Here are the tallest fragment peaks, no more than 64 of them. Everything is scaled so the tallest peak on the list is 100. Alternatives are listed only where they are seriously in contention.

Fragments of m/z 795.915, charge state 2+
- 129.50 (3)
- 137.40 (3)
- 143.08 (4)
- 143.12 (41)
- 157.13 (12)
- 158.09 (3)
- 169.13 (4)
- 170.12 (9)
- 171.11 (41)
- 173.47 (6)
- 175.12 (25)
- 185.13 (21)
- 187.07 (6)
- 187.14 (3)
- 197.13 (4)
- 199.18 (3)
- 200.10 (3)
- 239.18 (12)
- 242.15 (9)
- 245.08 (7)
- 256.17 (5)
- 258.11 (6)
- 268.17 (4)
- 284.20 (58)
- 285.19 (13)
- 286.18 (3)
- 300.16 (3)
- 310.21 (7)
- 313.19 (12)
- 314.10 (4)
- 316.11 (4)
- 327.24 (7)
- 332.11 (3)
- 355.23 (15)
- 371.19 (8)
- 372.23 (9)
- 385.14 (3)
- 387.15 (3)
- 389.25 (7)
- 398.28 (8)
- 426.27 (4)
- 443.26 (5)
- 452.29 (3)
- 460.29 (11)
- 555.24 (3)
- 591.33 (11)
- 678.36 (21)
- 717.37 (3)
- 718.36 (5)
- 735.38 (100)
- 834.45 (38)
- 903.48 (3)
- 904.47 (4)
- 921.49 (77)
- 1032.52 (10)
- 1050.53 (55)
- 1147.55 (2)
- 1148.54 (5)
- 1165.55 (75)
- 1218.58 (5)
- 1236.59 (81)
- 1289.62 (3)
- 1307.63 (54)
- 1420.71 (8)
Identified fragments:
m/z 143.08: int(AA)
m/z 143.12: a2
m/z 157.13: int(LA-CO)
m/z 158.09: y1-NH3
m/z 171.11: b2
m/z 175.12: y1
m/z 185.13: int(LA)
m/z 187.07: int(AD)
m/z 245.08: int(DE)
m/z 256.17: int(LAA)
m/z 258.11: int(AAD)
m/z 284.20: b3
m/z 286.18: int(AK[+86.0368])
m/z 314.10: int(DES-H2O)
m/z 316.11: int(ADE)
m/z 327.24: a4
m/z 332.11: int(DES)
m/z 355.23: b4
m/z 371.19: int(LAAD)
m/z 372.23: y2-NH3
m/z 387.15: int(AADE)
m/z 389.25: y2
m/z 398.28: a5
m/z 426.27: b5
m/z 443.26: y3-NH3
m/z 460.29: y3
m/z 591.33: y4
m/z 678.36: y5
m/z 717.37: y6-H2O
m/z 718.36: y6-NH3
m/z 735.38: y6
m/z 834.45: y7
m/z 903.48: y8-H2O
m/z 921.49: y8
m/z 1032.52: y9-H2O
m/z 1050.53: y9
m/z 1147.55: y10-H2O
m/z 1165.55: y10
m/z 1218.58: y11-H2O
m/z 1236.59: y11
m/z 1289.62: y12-H2O
m/z 1307.63: y12
m/z 1420.71: y13
Top hit: GILAADESVGSMAK[+86.0368]R - good, 90%
Monoisotopic mass: 1589.8083 Da
Bond coverage: 13 of 14
From protein: Fructose-bisphosphate aldolase C (Aldoc, P05063)
Position in protein: 29-43
Species: Mus musculus
Precursor neutral mass: 1589.815 Da
Order not fixed by the main ion series: G1-I2

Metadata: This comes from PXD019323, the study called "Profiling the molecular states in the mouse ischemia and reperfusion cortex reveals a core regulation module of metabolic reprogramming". Sample origin: Mus musculus. Protease for the digest: trypsin. The peptide ions were fragmented by HCD; the mass spectrometer was Q Exactive Plus.